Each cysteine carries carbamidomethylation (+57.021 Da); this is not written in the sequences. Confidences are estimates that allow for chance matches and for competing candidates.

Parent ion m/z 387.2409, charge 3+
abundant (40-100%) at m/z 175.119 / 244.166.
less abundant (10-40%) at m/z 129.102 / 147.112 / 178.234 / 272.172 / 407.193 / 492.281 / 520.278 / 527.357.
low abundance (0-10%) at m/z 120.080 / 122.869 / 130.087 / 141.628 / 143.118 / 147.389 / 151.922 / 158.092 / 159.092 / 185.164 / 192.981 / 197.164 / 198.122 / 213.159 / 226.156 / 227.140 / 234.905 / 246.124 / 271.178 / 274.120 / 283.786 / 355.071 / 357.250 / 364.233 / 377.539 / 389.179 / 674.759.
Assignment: KYDIIAVIPK [high, 99%]
Chemical formula: C56H94N12O14 | Error: -0.3 ppm | Explained intensity: 61% | Precursor neutral mass: 1158.701 Da
Ions assigned: y2 (244.166) | b4 (520.278) | y5 (527.357) | a4 (492.281) | b3 (407.193) | y1-H2O (129.102) | y1 (147.112) | y3 (357.250) | internal VI-CO (185.164) | y2-H2O (226.156) | b3-H2O (389.179) | internal VI (213.159) | y1-NH3 (130.087) | y2-NH3 (227.140)

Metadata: Species listed for the study: Spodoptera frugiperda and Trichoplusia ni. The sample: strain: High Five; material: cells; extract: tryptic peptides, high pH reversed-phase prefractionated; method: MaxQuant Andromeda peak list, HCD FTMS. Digestion protease: trypsin. Peaks come from MaxQuant's processed lists, in which most multiply charged fragments are given as 1+.